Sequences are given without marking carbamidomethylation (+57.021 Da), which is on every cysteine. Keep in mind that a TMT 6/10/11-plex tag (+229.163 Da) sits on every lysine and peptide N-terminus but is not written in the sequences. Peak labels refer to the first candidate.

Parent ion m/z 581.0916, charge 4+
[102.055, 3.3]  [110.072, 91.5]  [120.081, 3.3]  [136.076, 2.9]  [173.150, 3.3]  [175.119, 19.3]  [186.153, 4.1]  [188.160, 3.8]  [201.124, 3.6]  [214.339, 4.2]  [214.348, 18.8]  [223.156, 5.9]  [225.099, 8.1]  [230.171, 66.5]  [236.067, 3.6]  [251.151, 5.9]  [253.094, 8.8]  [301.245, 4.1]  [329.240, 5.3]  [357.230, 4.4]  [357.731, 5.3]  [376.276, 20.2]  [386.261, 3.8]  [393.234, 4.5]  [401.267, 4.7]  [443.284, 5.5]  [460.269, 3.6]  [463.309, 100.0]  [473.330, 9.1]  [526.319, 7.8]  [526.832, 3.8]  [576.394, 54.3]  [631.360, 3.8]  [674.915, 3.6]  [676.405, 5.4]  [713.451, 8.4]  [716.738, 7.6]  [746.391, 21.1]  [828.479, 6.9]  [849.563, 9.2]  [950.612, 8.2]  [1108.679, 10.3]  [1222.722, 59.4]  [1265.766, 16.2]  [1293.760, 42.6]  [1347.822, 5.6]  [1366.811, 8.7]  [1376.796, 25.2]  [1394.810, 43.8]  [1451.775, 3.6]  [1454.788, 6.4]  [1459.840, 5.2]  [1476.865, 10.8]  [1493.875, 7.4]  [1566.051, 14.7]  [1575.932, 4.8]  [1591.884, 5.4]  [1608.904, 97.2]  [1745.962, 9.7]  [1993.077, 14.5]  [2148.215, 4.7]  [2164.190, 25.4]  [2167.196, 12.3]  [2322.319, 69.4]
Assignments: 376.276 -> y1, 463.309 -> y2, 576.394 -> y3, 713.451 -> y4, 357.230 -> y4^2, 828.479 -> y5, 393.234 -> b1, 849.563 -> b3, 950.612 -> b4, 1108.679 -> b6, 1222.722 -> b7, 1293.760 -> b8, 1394.810 -> b9, 1493.875 -> b10, 1608.904 -> b11, 1745.962 -> b12, 223.156 -> y2-H2O^2, 1454.788 -> y12-H2O, 1376.796 -> b9-H2O, 1591.884 -> b11-NH3, 1265.766 -> a8, 1366.811 -> a9, 201.124 -> int(TV), 225.099 -> int(DH-CO), 251.151 -> int(HL), 253.094 -> int(DH), 110.072 -> immonium H, 136.076 -> immonium Y, 230.171 -> cleaved tag
Ranked matches:
1. YVKTTGNATVDHLSK [98%]
Molecular formula: C95[13C]12H176N23[15N]3O30; Theoretical neutral mass: 2320.3359 Da; Error: +0.6 ppm; Share of listed intensity explained: 69%; Bond coverage: 12 of 14; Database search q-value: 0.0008; Species: Homo sapiens; Measured neutral mass: 2320.337 Da

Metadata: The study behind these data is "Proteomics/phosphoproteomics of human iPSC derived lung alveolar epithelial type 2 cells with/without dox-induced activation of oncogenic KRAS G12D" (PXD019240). Derived from Homo sapiens. Tryptic digestion, TMT 10-plex labelling of eight samples, pooling, basic reversed-phase HPLC into 12 fractions; each fraction analysed directly for proteome and after phosphopeptide enrichment; HCD on Q Exactive HF-X; MaxQuant/Andromeda peak lists. Recorded for this sample: strain: iPSC line with NKX2-1 GFP and SFTPC tdTomato reporters; material: iPSC-derived alveolar epithelial type 2 cells; genotype: doxycycline-inducible KRAS G12D in AAVS1; extract: whole proteome; tmt mix: doxycycline vs vehicle. The peptides result from digestion with trypsin. Instrument of acquisition: Q Exactive HF-X. Fragments with a clear isotope pattern were recalculated as singly charged ions.